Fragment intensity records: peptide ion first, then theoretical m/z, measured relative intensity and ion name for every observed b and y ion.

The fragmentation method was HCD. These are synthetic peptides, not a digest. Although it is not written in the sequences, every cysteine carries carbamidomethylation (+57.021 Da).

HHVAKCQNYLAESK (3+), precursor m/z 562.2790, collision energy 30
138.066;30(b2(2+)) 147.113;240(y1) 234.145;999(y2) 275.125;709(b2) 363.187;120(y3)
367.182;70(b6(2+)) 374.194;150(b3) 431.211;70(b7(2+)) 434.225;330(y4) 445.231;210(b4)
488.233;80(b8(2+)) 547.309;340(y5) 556.756;60(y9(2+)) 569.764;130(b9(2+)) 573.326;60(b5)
620.803;200(y10(2+)) 626.306;150(b10(2+)) 656.322;350(y11(2+)) 661.825;130(b11(2+)) 705.856;649(y12(2+))
710.372;240(y6) 726.346;250(b12(2+)) 769.862;50(b13(2+)) 774.385;569(y13(2+)) 824.415;230(y7)
861.415;20(b7) 952.473;130(y8) 975.458;30(b8) 1112.504;180(y9) 1311.636;70(y11)
1410.705;20(y12)

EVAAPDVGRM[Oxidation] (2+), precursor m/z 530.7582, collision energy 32
166.053;160(y1) 229.118;250(b2) 300.155;290(b3) 345.666;430(y6(2+)) 371.193;40(b4)
379.176;70(y3) 381.184;30(y7(2+)) 478.244;330(y4) 593.271;140(y5) 690.324;999(y6)
761.361;140(y7) 832.398;330(y8)

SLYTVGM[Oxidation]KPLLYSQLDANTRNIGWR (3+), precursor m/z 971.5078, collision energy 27
201.123;118(b2) 364.187;118(b3) 465.234;176(b4) 544.291;235(y9(2+)) 847.424;59(y14(2+))
1009.034;999(y17(2+)) 1073.082;294(y18(2+)) 1087.576;59(y9) 1146.599;59(y19(2+)) 1175.110;646(y20(2+))
1224.644;176(y21(2+)) 1275.168;118(y22(2+)) 1356.700;59(y23(2+))

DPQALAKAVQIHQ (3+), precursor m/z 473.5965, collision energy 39
147.076;519(y1) 213.087;170(b2) 284.135;999(y2) 341.146;130(b3) 397.219;230(y3)
398.222;50(b8(2+)) 412.183;150(b4) 412.243;230(y7(2+)) 447.756;140(b9(2+)) 504.303;60(y9(2+))
525.267;250(b5) 539.822;110(y10(2+)) 568.327;10(b11(2+)) 596.304;50(b6) 603.851;20(y11(2+))
624.346;240(y5) 695.383;380(y6) 823.478;120(y7) 894.504;100(b9) 1007.600;40(y9)
1078.637;20(y10)

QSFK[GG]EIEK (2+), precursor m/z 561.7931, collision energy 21
147.113;999(y1) 216.098;280(b2) 276.155;490(y2) 363.166;70(b3) 380.714;130(y5(2+))
389.239;460(y3) 454.248;360(y6(2+)) 497.764;210(y7(2+)) 518.282;949(y4) 760.420;829(y5)
847.431;160(b6) 907.488;679(y6) 976.473;290(b7) 994.520;290(y7)

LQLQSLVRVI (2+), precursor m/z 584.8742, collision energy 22
132.102;10(y1) 231.170;90(y2) 242.150;999(b2) 355.234;240(b3) 387.271;280(y3)
464.303;140(y8(2+)) 469.793;350(b8(2+)) 483.293;110(b4) 486.340;170(y4) 519.327;519(b9(2+))
528.332;110(y9(2+)) 570.325;40(b5) 599.424;90(y5) 683.409;50(b6) 686.456;250(y6)
782.477;60(b7) 814.515;220(y7) 927.599;500(y8) 938.578;50(b8)

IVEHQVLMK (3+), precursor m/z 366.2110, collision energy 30
147.113;999(y1) 213.160;120(b2) 278.153;559(y2) 378.215;999(y6(2+)) 391.237;410(y3)
442.737;190(y7(2+)) 490.306;190(y4) 492.271;300(y8(2+)) 607.320;250(b5) 618.364;330(y5)
706.388;360(b6) 755.423;460(y6) 884.466;120(y7)

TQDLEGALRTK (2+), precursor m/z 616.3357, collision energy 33
147.113;50(y1) 230.114;400(b2) 248.160;40(y2) 345.140;529(b3) 387.727;10(y7(2+))
404.262;70(y3) 444.269;30(y8(2+)) 458.225;50(b4) 492.759;20(b9(2+)) 501.783;40(y9(2+))
517.346;80(y4) 565.812;40(y10(2+)) 587.267;20(b5) 588.383;80(y5) 645.404;759(y6)
774.447;629(y7) 887.531;390(y8) 1002.558;999(y9) 1085.559;20(b10) 1130.616;20(y10)